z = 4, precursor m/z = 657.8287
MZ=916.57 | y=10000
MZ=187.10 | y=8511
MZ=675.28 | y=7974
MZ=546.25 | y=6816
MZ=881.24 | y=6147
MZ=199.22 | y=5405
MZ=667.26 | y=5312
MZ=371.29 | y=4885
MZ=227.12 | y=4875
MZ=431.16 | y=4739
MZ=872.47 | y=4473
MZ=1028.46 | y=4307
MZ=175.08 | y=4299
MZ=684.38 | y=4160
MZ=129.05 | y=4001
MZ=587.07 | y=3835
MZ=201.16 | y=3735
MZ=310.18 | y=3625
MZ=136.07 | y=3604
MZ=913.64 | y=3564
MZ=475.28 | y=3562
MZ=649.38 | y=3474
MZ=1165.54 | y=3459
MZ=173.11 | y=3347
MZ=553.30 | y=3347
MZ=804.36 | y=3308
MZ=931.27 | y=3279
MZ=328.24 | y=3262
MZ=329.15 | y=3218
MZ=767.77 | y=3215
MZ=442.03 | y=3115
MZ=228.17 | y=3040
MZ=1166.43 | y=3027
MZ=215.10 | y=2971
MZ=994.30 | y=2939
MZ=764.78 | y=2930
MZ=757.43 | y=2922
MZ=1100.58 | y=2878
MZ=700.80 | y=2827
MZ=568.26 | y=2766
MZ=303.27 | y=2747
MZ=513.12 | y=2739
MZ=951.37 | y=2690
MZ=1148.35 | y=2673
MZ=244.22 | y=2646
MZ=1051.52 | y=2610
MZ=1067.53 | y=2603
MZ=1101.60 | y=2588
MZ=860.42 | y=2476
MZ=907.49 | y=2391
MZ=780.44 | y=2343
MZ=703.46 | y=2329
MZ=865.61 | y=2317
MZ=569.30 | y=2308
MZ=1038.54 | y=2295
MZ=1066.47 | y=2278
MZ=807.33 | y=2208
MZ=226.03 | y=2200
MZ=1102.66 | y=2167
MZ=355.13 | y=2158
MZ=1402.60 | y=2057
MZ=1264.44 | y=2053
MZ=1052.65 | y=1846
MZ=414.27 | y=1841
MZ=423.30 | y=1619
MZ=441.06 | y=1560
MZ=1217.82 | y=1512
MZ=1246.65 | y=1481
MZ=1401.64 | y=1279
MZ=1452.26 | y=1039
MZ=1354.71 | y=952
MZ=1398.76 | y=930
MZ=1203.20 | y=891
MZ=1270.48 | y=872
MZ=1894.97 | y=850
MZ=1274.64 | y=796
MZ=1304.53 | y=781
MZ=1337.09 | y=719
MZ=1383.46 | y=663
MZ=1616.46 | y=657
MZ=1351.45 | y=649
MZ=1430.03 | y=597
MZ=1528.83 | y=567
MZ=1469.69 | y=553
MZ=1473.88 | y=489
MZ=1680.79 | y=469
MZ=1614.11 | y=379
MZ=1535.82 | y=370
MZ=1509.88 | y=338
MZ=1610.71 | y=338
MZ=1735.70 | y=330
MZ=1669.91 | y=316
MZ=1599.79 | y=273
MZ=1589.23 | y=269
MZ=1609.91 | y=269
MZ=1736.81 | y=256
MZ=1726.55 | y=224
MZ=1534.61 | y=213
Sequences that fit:
#1 LLTVQELPFDAHVVDFEEDQQR (confident)
Chemical formula: C117H178N30O39; Calculated monoisotopic mass: 2627.2867 Da; Measured neutral mass: 2627.286 Da
Fragment ions: 175.08 [y1] | 199.22 [a2] | 227.12 [b2] | 303.27 [y2] | 310.18 [b3-H2O] | 328.24 [b3] | 414.27 [y3-NH3] | 431.16 [y3] | 546.25 [y4] | 649.38 [y16+++] | 675.28 [y5] | 684.38 [b6] | 767.77 [y19+++] | 780.44 [b7-NH3] | 804.36 [y6] | 907.49 [y15-H2O++] | 916.57 [y15++] | 951.37 [y7] | 1066.47 [y8] | 1165.54 [y9] | 1166.43 [y9 13C] | 1264.44 [y10] | 1401.64 [y11]

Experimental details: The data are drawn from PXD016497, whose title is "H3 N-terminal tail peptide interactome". Sample species: Xenopus laevis. Conditions of this sample: material: egg extract; extract: biotinylated H3.3 N-terminal tail peptide pull-down, streptavidin beads. Proteins were cut into peptides with trypsin. Recorded with HCD fragmentation (instrument: Orbitrap Fusion). Expect fragment mass errors of up to 0.5 m/z.